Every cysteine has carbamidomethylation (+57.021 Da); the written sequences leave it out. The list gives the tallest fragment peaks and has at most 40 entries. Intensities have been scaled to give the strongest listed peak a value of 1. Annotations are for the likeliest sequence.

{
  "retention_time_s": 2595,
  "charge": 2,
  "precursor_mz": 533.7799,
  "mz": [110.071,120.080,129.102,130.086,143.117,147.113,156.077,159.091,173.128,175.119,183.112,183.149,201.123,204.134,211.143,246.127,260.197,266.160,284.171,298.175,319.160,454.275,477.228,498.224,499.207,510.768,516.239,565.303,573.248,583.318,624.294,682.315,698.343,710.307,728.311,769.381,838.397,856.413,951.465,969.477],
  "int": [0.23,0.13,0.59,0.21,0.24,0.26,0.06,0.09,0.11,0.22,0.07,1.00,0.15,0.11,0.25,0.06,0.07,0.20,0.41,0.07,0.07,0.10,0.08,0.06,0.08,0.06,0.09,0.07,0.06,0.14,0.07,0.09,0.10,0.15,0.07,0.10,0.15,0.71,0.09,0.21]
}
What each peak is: 147.113 is y1 +K, 284.171 is y2 +H, 454.275 is y4 +GL, 583.318 is y5 +E, 698.343 is y6 +D, 769.381 is y7 +A, 856.413 is y8 +S, 211.143 is b2 +PL, 298.175 is b3 +S, 129.102 is y1-H2O, 130.086 is y1-NH3, 266.160 is y2-H2O, 565.303 is y5-H2O, 838.397 is y8-H2O, 183.149 is a2, 173.128 is int. LS-CO, 183.112 is int. LS-H2O, 201.123 is int. LS, 110.071 is imm. H
Suggested sequence: PLSADEGLHK, probability 0.99
Elemental formula: C46H75N13O16 | Theoretical neutral mass: 1065.5455 Da | Protein match: Collagen alpha-1(XIV) chain (COL14A1, Q05707) | Measured neutral mass: 1065.545 Da | Order not fixed by the main ion series: P1-L2, G7-L8

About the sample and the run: Organism(s): Homo sapiens. Conditions of this sample: clinical group: histologically normal; time: adult; material: ovary; extract: basic reversed-phase peptide fractionation; method: basic reversed-phase fractionation, LTQ Orbitrap Elite; fraction: 14. Fragmented by HCD.